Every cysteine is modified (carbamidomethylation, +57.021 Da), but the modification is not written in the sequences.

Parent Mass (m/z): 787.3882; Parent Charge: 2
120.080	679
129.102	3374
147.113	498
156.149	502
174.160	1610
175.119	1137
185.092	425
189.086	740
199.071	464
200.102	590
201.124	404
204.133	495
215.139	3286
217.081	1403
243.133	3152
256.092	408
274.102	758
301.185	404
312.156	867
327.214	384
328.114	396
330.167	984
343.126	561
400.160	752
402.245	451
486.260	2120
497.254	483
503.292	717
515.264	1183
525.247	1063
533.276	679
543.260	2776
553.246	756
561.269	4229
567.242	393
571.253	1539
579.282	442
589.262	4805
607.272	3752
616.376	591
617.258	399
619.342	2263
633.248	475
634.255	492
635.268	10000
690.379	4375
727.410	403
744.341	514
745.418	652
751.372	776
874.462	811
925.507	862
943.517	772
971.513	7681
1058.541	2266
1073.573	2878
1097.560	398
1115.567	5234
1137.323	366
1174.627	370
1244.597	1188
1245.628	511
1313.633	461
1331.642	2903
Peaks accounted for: y1 at 175.12, a2 at 215.14, b2 at 243.13, SEG-H2O internal at 256.09, SEG internal at 274.10, b3-H2O at 312.16, b3 at 330.17, y3 at 402.25, y8^2+ at 486.26, y4 at 503.29, y5 at 616.38, y6-H2O at 727.41, y6 at 745.42, y7 at 874.46, y8 at 971.51, y9 at 1058.54, y10-H2O at 1097.56, y10 at 1115.57, y12-H2O at 1313.63, y12 at 1331.64
Peptide: LESEGSPET(+27.99)LTNLR
Match probability: 90%
PTMs: formylation on T9; Molecular formula: C65H108N18O27; Monoisotopic mass: 1572.7631 Da; Error: -0.8 ppm; Matched intensity: 36%; Cleavages seen: 11 of 13; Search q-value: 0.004; From protein: Very-long-chain (3R)-3-hydroxyacyl-CoA dehydratase 3 (HACD3, Q9P035); Location: 133-146; Residues whose order the peaks leave open: L1-E2, N12-L13

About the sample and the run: Origin (species): Homo sapiens. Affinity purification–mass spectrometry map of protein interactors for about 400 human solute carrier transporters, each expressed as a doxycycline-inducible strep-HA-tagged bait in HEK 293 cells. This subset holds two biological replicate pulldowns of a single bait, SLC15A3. Sample details: strain: HEK 293 Jump In T-REx; material: cells; genotype: overexpression of strep-HA-tagged SLC15A3; treatment: doxycycline induction; dose: 1 µg/mL doxycycline; time: 24 h induction; medium: high-glucose DMEM with 10% FBS; extract: StrepTactin affinity purification. The digest was prepared with trypsin. Which instrument and fragmentation? Q Exactive and HCD.